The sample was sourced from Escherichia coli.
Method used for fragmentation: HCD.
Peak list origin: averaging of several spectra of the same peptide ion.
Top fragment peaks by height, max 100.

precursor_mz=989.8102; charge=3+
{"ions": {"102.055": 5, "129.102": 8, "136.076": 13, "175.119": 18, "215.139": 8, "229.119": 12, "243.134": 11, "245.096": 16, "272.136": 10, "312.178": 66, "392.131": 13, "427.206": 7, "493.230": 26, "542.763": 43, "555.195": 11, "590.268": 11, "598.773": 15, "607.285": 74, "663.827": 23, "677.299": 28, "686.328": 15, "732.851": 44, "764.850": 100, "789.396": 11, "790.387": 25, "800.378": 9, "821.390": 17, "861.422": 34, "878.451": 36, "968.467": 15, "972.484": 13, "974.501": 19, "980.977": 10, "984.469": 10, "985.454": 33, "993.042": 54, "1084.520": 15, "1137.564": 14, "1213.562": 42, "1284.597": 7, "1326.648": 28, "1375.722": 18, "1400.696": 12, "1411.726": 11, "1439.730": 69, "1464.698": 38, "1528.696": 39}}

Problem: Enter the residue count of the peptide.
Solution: 25 residues long.

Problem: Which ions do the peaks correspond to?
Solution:
| m/z | ion |
|---|---|
| 102.055 | imm. E |
| 136.076 | imm. Y |
| 175.119 | y_1+ |
| 215.139 | internal EI-CO |
| 229.119 | internal VE |
| 243.134 | internal EI |
| 245.096 | internal PM[+15.9949] |
| 272.136 | b_2+ |
| 312.178 | y_2+ |
| 392.131 | internal PM[+15.9949]M[+15.9949] |
| 427.206 | y_3+ |
| 493.230 | b_9++ |
| 542.763 | b_10++ |
| 555.195 | internal PM[+15.9949]M[+15.9949]Y |
| 590.268 | y_4+ |
| 598.773 | b_11-NH3++ |
| 607.285 | b_11++ |
| 663.827 | b_12++ |
| 677.299 | y_5+ |
| 686.328 | b_6+ |
| 732.851 | y_12-CH4SO++ |
| 764.850 | y_12++ |
| 789.396 | y_13-CH4SO++ |
| 790.387 | y_6+ |
| 800.378 | b_7+ |
| 821.390 | y_13++ |
| 861.422 | y_7+ |
| 968.467 | precursor-CH4SO+++ |
| 974.501 | y_8+ |
| 985.454 | b_9+ |
| 1084.520 | b_10+ |
| 1137.564 | y_9+ |
| 1213.562 | b_11+ |
| 1284.597 | y_10+ |
| 1326.648 | b_12+ |
| 1375.722 | b_13-CH4SO+ |
| 1411.726 | a_13+ |
| 1439.730 | b_13+ |
| 1464.698 | y_12-CH4SO+ |
| 1528.696 | y_12+ |

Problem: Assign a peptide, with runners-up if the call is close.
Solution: {"DRPM[+15.9949]AVNGQVEILPM[+15.9949]M[+15.9949]YLALSYDHR": "99%"}

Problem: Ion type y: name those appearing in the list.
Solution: y1, y2, y3, y4, y5, y6, y7, y8, y9, y10, y12 and y13.